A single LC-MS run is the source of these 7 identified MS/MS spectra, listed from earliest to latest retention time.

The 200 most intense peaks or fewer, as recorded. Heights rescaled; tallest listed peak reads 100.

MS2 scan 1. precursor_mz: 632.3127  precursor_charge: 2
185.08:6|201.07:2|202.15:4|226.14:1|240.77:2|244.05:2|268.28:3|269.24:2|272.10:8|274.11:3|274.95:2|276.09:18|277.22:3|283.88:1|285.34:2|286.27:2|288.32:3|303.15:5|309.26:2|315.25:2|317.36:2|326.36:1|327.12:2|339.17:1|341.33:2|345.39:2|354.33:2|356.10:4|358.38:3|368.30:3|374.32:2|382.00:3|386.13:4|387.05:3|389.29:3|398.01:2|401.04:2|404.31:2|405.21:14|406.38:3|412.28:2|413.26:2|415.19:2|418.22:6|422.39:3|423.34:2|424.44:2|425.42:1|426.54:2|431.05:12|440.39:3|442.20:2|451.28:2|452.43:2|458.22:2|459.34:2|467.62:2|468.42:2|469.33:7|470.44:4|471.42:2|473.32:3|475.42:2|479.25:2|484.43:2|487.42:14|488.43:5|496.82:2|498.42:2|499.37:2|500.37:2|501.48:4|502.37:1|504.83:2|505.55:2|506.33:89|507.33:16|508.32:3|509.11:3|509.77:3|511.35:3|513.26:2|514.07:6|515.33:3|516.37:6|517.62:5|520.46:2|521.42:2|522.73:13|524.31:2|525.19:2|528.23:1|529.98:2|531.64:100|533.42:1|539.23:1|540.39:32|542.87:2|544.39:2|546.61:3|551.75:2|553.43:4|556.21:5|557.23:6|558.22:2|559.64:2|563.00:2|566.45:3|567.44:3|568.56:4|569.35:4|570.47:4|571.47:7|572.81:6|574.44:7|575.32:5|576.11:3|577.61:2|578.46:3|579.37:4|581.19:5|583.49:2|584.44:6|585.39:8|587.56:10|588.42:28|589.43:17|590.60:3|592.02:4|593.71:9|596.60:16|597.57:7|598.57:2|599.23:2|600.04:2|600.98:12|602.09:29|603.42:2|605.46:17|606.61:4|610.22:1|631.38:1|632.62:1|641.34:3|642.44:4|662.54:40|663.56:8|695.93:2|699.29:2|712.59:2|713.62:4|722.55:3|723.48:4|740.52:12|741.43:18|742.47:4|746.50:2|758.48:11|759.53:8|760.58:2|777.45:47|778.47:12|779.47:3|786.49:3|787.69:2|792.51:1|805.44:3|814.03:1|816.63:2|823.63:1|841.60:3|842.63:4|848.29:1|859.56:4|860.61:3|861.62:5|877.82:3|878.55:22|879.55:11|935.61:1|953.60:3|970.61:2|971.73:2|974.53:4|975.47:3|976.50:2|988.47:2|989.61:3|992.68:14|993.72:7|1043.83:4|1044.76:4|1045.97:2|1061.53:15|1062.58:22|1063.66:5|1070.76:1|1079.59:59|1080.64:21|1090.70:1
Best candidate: AISNTDGVTETR
Reliability: 0.99
Residues whose order the peaks leave open: A1-I2, T11-R12
Assignments: y4 at 506.33 | y10 at 1079.59 | y7 at 777.45 | y6 at 662.54 | y10(2+) at 540.39 | y10-17 at 1062.58 | y8 at 878.55 | y10 iso1 at 1080.64 | b8-17 at 741.43 | y2 at 276.09 | y5 at 605.46 | y4 iso1 at 507.33 | y10-18 or a11 at 1061.53 | y3 at 405.21 | y9 at 992.68 | b5 at 487.42 | y7 iso1 at 778.47 | b8-18 at 740.52 | b8 at 758.48 | y8 iso1 at 879.55 | b3 at 272.10 | y6 iso1 at 663.56 | y9 iso1 at 993.72 | b5-18 at 469.33 | y10-17 iso1 at 1063.66 | b8-17 iso1 at 742.47 | y5 iso1 at 606.61 | b9 at 859.56 | b4-18 at 368.30 | b7-18 at 641.34 | y3 iso1 at 406.38 | b10 at 988.47

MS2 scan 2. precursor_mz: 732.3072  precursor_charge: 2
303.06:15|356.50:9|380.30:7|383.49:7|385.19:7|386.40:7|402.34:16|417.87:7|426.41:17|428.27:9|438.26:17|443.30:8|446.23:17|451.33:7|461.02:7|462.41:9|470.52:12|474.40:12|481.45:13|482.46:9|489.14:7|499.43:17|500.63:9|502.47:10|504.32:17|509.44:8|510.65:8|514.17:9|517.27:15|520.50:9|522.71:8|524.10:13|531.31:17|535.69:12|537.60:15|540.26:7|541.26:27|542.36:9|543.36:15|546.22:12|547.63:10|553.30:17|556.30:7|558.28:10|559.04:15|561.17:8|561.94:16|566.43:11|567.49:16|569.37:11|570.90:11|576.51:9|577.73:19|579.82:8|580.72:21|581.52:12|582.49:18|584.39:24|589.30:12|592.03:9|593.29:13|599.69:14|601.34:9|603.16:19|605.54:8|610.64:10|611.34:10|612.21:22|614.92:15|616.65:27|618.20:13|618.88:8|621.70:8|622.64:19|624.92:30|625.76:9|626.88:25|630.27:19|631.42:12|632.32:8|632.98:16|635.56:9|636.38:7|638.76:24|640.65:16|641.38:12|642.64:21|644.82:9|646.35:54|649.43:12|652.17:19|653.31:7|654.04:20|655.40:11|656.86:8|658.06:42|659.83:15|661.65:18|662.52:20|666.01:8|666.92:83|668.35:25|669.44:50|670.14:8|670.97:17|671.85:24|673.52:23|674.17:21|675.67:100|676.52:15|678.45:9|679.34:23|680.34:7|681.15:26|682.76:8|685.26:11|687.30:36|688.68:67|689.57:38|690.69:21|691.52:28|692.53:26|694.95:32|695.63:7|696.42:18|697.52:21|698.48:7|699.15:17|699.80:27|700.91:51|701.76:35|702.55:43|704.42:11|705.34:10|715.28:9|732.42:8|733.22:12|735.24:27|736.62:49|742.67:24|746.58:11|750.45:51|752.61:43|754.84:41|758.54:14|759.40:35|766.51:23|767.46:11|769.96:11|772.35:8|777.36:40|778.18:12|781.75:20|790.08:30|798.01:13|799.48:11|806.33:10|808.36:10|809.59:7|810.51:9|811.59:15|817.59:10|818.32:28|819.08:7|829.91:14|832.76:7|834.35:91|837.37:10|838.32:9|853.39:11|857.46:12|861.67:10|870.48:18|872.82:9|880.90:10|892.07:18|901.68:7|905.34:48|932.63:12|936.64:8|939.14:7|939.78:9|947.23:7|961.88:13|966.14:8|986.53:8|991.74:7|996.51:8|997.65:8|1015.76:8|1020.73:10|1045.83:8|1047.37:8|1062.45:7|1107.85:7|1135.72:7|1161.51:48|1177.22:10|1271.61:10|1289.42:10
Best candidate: (ac)-AGTGDDAGMDEVQR
Reliability: 0.99
Residues whose order the peaks leave open: G2-D6
Assignments: y13(2+) at 675.67 | y7 at 834.35 | y5 at 646.35 | b12 at 1161.51 | y8 at 905.34 | y6 at 777.36 | b8 at 687.30 | b9 at 818.32 | b6-18 at 541.26 | b7-18 at 612.21 | b7 at 630.27 | y4 at 531.31 | y3 at 402.34 | y6 iso1 at 778.18 | b13 at 1289.42 | b6-18 iso1 at 542.36 | y3-17 at 385.19 | b11 at 1062.45 | y7(2+) at 417.87

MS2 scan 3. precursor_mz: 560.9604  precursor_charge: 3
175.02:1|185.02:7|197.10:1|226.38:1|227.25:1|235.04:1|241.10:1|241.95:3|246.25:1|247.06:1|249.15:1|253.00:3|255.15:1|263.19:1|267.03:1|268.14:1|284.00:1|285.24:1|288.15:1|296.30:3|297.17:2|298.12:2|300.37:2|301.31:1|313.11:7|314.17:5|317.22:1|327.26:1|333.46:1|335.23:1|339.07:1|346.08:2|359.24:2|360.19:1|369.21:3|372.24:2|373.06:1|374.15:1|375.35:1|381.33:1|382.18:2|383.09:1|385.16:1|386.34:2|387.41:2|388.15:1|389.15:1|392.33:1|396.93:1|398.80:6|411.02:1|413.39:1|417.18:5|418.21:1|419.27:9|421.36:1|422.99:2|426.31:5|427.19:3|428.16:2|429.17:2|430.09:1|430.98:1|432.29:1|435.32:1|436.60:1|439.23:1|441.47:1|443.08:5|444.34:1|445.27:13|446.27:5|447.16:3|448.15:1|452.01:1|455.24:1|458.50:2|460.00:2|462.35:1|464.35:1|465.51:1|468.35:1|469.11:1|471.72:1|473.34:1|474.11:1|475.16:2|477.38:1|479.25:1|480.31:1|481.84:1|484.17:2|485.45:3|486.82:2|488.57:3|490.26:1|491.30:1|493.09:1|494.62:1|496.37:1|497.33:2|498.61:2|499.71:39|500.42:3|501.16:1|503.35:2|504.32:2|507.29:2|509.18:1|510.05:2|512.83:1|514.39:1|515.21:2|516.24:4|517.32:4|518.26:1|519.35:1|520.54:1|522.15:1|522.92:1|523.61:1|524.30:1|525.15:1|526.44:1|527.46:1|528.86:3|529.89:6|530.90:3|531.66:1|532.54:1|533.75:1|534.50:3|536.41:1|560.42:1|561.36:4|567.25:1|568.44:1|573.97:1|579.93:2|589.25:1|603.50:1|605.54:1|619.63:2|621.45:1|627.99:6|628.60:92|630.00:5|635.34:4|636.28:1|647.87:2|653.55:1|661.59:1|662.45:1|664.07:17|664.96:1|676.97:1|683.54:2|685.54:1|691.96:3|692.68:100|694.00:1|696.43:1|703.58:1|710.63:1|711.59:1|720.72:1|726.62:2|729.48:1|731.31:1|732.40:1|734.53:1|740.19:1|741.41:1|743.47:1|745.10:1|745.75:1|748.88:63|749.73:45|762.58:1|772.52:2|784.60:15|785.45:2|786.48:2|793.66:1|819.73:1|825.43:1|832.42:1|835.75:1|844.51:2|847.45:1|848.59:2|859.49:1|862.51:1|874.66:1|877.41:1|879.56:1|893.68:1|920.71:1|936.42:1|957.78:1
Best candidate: IAIGAPGELSHPDTFR
Reliability: 0.99
Residues whose order the peaks leave open: G7-H11, P12-D13, T14-R16
Assignments: y13(2+) at 692.68 | y11(2+) at 628.60 | y14(2+) at 748.88 | y14(3+) at 499.71 | y12(2+) at 664.07 | y15(2+) at 784.60 | y11(3+) at 419.27 | b2 at 185.02 | b13(2+) at 630.00 | b5 at 426.31 | y5 at 635.34 | b3 at 298.12 | y10(2+) at 579.93 | y5 iso1 at 636.28

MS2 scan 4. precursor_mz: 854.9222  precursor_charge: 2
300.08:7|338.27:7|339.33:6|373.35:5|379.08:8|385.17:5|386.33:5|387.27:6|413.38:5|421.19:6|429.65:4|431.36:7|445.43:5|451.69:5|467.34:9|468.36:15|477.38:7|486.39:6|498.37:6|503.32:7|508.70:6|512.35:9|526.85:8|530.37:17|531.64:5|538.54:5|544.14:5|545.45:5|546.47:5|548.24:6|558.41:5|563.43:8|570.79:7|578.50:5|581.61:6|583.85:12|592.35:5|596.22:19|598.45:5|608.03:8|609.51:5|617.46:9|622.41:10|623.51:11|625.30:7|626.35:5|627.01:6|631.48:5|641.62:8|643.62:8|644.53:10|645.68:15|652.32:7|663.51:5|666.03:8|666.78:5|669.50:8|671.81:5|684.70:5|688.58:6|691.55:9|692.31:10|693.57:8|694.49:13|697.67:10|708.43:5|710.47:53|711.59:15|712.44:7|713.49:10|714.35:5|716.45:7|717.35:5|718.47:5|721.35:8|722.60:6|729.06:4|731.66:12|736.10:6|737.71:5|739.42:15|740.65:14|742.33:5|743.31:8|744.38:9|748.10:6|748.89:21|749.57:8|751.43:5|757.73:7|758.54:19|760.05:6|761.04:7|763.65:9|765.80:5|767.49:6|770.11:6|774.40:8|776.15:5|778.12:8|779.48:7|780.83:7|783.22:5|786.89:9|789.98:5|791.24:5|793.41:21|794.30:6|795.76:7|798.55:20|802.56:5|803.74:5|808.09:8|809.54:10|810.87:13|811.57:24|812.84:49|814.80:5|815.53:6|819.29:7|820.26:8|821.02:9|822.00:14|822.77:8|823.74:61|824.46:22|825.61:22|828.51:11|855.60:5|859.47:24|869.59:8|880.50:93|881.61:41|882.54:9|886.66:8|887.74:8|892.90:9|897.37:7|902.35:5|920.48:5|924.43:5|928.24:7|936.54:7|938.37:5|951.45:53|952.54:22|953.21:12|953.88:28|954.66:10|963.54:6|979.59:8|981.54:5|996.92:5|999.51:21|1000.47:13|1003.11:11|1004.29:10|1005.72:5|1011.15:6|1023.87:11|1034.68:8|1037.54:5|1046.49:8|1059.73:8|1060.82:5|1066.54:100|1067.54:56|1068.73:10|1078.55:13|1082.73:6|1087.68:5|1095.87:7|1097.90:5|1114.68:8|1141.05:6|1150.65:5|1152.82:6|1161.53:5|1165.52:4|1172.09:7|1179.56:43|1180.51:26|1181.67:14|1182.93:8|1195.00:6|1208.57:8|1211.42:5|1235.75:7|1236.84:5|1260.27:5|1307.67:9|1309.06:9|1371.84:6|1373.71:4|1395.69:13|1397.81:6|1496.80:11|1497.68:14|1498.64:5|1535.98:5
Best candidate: IVTSEIDAGLNEEYR
Reliability: 0.99
Residues whose order the peaks leave open: S4-E5, Y14-R15
Assignments: y9 at 1066.54 | y7 at 880.50 | y6 at 823.74 | y9 iso1 at 1067.54 | y5 at 710.47 | y8 at 951.45 | y10 at 1179.56 | y7 iso1 at 881.61 | y10 iso1 at 1180.51 | b8-18 at 811.57 | y8 iso1 at 952.54 | y13(2+) at 748.89 | b10 at 999.51 | y14(2+) at 798.55 | y4 at 596.22 | b7 at 758.54 | b5 at 530.37 | y5 iso1 at 711.59 | b10 iso1 at 1000.47 | y12 at 1395.69 | y13 at 1496.80 | y5-18 at 692.31 | b5-18 at 512.35 | y3 at 467.34 | b9 at 886.66 | y2 at 338.27 | b13 at 1371.84 | b10-18 at 981.54 | a4 at 373.35

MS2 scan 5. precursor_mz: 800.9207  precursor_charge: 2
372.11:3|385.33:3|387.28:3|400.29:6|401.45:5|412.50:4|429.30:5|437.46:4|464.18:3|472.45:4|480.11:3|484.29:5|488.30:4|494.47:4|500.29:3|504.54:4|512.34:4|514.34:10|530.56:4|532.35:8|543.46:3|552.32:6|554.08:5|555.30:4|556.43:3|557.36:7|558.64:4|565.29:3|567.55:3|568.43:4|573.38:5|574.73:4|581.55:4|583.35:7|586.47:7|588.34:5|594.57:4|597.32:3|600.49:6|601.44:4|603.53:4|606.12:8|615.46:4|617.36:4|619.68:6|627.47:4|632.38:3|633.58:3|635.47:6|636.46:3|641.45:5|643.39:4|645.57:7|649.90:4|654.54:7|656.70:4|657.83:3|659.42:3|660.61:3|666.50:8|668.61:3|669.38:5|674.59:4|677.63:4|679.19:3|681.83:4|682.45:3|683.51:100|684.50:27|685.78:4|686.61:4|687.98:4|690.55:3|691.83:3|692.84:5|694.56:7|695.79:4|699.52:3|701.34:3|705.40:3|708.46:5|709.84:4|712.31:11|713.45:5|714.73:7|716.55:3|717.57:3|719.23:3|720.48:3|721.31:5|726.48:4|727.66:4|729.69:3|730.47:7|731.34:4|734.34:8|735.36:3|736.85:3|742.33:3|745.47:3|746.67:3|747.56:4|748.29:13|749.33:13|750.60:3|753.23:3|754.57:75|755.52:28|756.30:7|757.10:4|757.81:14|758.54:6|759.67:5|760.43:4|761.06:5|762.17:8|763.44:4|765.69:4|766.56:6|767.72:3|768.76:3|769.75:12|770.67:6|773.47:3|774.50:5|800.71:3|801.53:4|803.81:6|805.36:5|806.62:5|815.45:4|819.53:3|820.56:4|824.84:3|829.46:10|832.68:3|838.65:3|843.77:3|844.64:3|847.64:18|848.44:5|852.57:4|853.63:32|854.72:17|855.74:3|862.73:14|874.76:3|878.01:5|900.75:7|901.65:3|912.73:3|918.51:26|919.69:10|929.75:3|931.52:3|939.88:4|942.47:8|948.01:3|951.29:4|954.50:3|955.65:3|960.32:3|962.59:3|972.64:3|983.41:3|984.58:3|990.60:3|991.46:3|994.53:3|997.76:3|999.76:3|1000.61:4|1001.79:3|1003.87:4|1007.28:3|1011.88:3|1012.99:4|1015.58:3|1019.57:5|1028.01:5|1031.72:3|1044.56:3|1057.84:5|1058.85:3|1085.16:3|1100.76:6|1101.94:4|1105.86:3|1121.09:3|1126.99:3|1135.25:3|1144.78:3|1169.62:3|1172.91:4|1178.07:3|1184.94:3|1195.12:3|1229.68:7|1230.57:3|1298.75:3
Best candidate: ALDEDGFVAPGQIIR
Reliability: 0.99
Residues whose order the peaks leave open: A1-E4, D5-F7, G11-R15
Assignments: y6 at 683.51 | y7 at 754.57 | y8 at 853.63 | y7 iso1 at 755.52 | y6 iso1 at 684.50 | b9 at 918.51 | b8 at 847.64 | y8 iso1 at 854.72 | b7 at 748.29 | b9 iso1 at 919.69 | b8-18 at 829.46 | y6-17 at 666.50 | b6-18 at 583.35 | y5 at 586.47 | b8 iso1 at 848.44 | b4 at 429.30 | a6 at 573.38 | b10 at 1015.58

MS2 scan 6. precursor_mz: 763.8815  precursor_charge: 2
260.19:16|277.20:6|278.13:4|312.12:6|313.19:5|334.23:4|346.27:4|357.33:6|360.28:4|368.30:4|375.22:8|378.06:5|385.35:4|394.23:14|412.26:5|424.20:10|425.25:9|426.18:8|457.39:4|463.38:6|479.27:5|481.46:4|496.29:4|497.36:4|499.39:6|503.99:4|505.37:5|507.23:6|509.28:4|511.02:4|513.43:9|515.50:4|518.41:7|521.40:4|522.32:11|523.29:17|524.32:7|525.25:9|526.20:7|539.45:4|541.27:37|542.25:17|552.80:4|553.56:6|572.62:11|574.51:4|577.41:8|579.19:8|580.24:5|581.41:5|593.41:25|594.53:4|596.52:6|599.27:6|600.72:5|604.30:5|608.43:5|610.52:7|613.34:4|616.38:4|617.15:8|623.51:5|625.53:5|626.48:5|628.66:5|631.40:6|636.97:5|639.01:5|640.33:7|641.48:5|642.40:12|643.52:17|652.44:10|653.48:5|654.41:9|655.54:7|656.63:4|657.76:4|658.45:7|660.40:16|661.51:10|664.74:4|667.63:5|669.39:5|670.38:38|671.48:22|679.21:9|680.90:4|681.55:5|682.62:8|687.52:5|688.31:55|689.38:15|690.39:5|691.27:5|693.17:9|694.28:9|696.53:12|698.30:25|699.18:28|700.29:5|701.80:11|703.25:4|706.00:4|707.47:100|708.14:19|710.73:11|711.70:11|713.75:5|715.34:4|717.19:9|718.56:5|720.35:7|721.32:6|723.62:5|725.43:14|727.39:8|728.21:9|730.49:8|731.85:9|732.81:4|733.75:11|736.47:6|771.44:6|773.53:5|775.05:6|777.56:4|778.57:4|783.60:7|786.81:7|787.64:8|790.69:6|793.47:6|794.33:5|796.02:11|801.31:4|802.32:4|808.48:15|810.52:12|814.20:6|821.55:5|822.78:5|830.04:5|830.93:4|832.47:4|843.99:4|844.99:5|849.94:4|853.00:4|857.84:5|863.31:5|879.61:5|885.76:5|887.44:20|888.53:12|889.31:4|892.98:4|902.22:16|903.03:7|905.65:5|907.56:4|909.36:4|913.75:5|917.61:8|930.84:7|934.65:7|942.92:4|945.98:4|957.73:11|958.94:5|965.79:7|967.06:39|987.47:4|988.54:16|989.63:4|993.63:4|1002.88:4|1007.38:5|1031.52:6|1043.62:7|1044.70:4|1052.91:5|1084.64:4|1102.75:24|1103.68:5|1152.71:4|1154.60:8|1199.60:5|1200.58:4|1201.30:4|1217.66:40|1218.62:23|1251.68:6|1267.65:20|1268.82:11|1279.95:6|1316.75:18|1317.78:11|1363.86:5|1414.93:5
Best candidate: LPVDNTMYAFDLK
Reliability: 0.99
Residues whose order the peaks leave open: D4-N5, A9-F10, L12-K13
Assignments: y12(2+) at 707.47 | y10 at 1217.66 | y5 at 593.41 | y10 iso1 at 1218.62 | y7 at 887.44 | b11 at 1267.65 | y11 at 1316.75 | y2 at 260.19 | y8 at 988.54 | y7 iso1 at 888.53 | y11 iso1 at 1317.78 | y4 or b5-17 at 522.32 | b11 iso1 at 1268.82 | y3 at 375.22 | b6 at 640.33 | b7 at 771.44 | y3-18 at 357.33 | y4-17 at 505.37 | y10-18 at 1199.60 | b5-18 at 521.40 | y5 iso1 at 594.53 | b5 at 539.45 | b10 at 1152.71 | y8 iso1 at 989.63

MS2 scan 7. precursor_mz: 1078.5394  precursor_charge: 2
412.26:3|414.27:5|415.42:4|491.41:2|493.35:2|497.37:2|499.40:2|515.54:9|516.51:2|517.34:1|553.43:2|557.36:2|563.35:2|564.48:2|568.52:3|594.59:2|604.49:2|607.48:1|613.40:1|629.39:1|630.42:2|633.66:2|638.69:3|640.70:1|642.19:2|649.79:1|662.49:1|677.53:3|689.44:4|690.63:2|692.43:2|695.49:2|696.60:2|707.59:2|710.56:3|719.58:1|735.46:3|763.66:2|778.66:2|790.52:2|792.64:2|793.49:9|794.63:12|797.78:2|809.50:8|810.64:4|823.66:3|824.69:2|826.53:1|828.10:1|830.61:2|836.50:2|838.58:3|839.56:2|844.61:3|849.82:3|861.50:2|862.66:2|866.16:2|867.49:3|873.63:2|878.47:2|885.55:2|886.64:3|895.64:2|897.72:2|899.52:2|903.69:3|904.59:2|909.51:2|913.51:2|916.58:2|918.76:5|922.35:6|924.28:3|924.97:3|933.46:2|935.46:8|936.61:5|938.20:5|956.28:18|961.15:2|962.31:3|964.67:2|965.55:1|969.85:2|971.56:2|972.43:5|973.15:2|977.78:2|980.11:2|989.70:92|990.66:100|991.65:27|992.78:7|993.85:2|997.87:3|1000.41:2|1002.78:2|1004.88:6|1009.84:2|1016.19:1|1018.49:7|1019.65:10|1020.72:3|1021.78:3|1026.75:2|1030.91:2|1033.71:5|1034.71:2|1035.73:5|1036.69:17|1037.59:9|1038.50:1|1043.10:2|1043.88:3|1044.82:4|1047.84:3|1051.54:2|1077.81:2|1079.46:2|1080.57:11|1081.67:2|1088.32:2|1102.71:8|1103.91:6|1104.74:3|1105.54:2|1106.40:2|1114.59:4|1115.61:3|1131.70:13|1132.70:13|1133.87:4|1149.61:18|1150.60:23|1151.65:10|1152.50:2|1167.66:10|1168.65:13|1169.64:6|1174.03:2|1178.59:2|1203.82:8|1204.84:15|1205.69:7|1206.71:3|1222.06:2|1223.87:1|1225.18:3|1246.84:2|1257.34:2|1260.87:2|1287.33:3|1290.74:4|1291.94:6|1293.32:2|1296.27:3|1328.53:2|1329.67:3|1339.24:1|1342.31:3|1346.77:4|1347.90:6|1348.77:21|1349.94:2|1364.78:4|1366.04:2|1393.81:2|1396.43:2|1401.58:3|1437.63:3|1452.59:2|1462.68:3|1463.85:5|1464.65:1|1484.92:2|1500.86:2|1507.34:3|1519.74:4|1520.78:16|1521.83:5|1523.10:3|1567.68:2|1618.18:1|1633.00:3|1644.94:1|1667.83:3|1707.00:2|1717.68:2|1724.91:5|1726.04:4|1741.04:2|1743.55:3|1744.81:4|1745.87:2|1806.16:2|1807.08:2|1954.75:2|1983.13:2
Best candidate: VFWGFGDGSTIPVYDTPLGK
Reliability: 0.99
Residues whose order the peaks leave open: V1-D7, P12-V13, T16-K20
Assignments: y9 at 989.70 | b11-17 at 1150.60 | b11-18 at 1149.61 | b10-18 at 1036.69 | b11 at 1167.66 | b11-17 iso1 at 1151.65 | y7 at 793.49 | y5 at 515.54 | b10-18 iso1 at 1037.59 | y10 at 1102.71 | y11 at 1203.82 | b7 at 809.50 | b9-18 at 935.46 | y13 at 1347.90 | b9-18 iso1 at 936.61 | b16-18 at 1724.91 | y12 at 1290.74 | b16-18 iso1 at 1726.04 | b7 iso1 at 810.64 | a8 at 838.58 | y6 at 630.42 | y5 iso1 at 516.51

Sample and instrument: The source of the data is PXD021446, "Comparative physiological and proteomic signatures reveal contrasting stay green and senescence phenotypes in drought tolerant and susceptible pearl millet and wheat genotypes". Organisms in this study: Triticum aestivum and [Pennisetum] glaucum subsp. monodii. Comparative physiological and proteomic study of drought stress responses in drought-tolerant and susceptible genotypes of pearl millet (843-22B, ICTP8203) and wheat (White Fife, TRI 5630). Roots, leaves and seeds were collected from well-watered control and drought-stressed plants with four biological replicates per condition to define stay-green and senescence proteome signatures. Conditions of this sample: extract: total protein, SDS-PAGE pre-fractionated, in-gel tryptic digest. The protease here was trypsin. MS2 spectra: CID, acquired on LTQ Orbitrap Elite. The fragment scans are low resolution (about ±0.5 m/z).